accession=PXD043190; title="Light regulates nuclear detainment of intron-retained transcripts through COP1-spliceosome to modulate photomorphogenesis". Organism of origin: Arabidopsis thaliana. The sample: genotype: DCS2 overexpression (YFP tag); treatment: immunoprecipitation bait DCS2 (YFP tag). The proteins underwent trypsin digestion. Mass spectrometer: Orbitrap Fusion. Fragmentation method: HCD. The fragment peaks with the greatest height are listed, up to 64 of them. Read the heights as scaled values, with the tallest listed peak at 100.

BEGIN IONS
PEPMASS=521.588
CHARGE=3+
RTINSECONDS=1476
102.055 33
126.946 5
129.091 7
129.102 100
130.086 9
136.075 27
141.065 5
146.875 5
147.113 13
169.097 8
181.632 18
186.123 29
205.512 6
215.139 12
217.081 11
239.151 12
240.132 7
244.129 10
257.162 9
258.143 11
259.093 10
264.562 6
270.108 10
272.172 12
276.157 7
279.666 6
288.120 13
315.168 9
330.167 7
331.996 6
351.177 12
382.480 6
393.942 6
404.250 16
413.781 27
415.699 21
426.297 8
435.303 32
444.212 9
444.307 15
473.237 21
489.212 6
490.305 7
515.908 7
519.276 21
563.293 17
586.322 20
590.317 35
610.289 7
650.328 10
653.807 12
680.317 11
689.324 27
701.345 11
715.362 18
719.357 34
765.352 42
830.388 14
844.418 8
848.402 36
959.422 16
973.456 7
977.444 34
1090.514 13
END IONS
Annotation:
* 147.113 = y1 +K
* 276.157 = y2 +E
* 404.250 = y3 +K
* 519.276 = y4 +D
* 590.317 = y5 +A
* 719.357 = y6 +E
* 848.402 = y7 +E
* 977.444 = y8 +E
* 1090.514 = y9 +L
* 610.289 = y10(2+) +E
* 653.807 = y11(2+) +S
* 689.324 = y12(2+) +A
* 186.123 = b2 +GK
* 257.162 = b3 +A
* 473.237 = b5 +SE
* 586.322 = b6 +L
* 715.362 = b7 +E
* 844.418 = b8 +E
* 973.456 = b9 +E
* 129.102 = y1-H2O
* 130.086 = y1-NH3
* 258.143 = y2-H2O
* 701.345 = y6-H2O
* 351.177 = y6-H2O(2+)
* 830.388 = y7-H2O
* 415.699 = y7-H2O(2+)
* 959.422 = y8-H2O
* 680.317 = y12-H2O(2+)
* 169.097 = b2-NH3
* 239.151 = b3-H2O
* 240.132 = b3-NH3
* 515.908 = prec-NH3(3+)
* 217.081 = int SE
* 244.129 = int DK
* 259.093 = int EE
* 270.108 = int ASE-H2O
* 288.120 = int ASE
* 315.168 = int ADK
* 330.167 = int SEL
* 444.212 = int EADK
* 102.055 = E immonium
Candidates: {"GKASELEEEADKEK": 0.99}
Mods: none; Chemical formula: C64H107N17O28; Monoisotopic mass: 1561.7471 Da; Explained intensity: 71%; Species: Arabidopsis thaliana; Neutral mass: 1561.742 Da; Order taken from the database: G1-K2